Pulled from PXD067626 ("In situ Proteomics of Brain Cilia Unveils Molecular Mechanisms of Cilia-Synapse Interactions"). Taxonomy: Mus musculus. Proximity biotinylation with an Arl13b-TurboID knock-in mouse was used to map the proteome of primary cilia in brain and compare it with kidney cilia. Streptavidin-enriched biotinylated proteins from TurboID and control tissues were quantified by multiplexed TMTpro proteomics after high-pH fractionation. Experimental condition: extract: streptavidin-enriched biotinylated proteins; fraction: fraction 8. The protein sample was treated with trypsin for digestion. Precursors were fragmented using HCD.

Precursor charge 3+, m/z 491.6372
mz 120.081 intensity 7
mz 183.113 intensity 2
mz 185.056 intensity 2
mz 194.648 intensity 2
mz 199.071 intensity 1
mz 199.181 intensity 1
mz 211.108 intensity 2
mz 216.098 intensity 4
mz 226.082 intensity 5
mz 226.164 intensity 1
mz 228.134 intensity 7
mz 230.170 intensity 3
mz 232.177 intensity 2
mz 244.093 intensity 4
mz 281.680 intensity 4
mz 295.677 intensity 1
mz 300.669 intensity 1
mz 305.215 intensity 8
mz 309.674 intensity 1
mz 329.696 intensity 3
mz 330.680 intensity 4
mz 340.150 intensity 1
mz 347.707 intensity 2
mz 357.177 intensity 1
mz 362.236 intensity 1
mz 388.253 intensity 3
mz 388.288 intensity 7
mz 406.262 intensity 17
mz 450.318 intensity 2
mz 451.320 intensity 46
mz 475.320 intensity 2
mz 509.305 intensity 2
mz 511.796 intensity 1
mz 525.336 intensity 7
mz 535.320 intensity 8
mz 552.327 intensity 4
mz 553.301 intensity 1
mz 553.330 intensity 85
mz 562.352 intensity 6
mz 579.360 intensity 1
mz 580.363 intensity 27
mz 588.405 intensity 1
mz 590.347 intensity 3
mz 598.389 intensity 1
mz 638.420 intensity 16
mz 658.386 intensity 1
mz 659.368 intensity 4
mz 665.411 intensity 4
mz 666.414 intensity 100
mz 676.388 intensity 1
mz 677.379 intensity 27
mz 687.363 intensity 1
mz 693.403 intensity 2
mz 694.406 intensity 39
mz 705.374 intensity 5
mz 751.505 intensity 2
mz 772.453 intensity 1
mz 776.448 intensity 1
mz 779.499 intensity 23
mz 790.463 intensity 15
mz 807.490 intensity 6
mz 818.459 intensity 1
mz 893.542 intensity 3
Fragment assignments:
mz,ion
666.41,b3
553.33,b2
451.32,y1
694.41,y3
677.38,y3-NH3
580.36,y2
779.50,b4
406.26,b1
638.42,a3
790.46,y4-NH3
305.22,cleaved tag
535.32,b2-H2O
228.13,internal-LN
120.08,F immonium
525.34,a2
562.35,y2-H2O
807.49,y4
226.08,internal-NE-H2O
244.09,internal-NE
216.10,internal-NE-CO
281.68,y2-H2O^2
893.54,b5
751.51,a4
347.71,y3^2
357.18,internal-LNE
226.16,y1^2
676.39,y3-H2O
Suggested sequence: [+304.2071]-TFILNEK[+304.2071]
Chance of being right: 0.99
Other possibilities: none found
Chemical formula: C56[13C]14H115N11[15N]4O18
Calculated monoisotopic mass: 1471.8896 Da
Precursor error: +0.1 ppm
Bonds covered: 6 of 6
Protein: Small ribosomal subunit protein mS39 (Ptcd3, Q14C51)
Protein positions: 301-307
Precursor neutral mass: 1471.890 Da
Order not fixed by the main ion series: none